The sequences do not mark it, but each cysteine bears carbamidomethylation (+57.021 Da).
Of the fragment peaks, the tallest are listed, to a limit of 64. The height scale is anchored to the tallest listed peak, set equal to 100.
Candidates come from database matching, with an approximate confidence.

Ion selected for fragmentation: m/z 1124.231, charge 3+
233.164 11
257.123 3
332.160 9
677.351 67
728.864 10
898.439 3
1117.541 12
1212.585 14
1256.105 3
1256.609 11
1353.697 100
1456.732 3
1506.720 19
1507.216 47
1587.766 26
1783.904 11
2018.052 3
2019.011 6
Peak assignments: y12 1353.697; y12^2+ 677.351; b15 1587.766; y16 1783.904; b14^2+ 728.864; internal-PSF 332.160; b14 1456.732; b8 898.439
Peptide: FADNTHLVGSPVFAMPSFVPPIEQGTQVEQK
Confidence in the match: 60%
Precursor neutral mass: 3369.671 Da

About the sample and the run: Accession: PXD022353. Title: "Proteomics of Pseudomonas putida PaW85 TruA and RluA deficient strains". Source species: Pseudomonas putida KT2440. Experimental condition: strain: PaW85 (KT2440 isogenic); material: whole cells; genotype: truA deletion; medium: M9 glucose + casamino acids; time: mid-log phase. Proteins were subjected to digestion with trypsin. Measured on LTQ Orbitrap XL.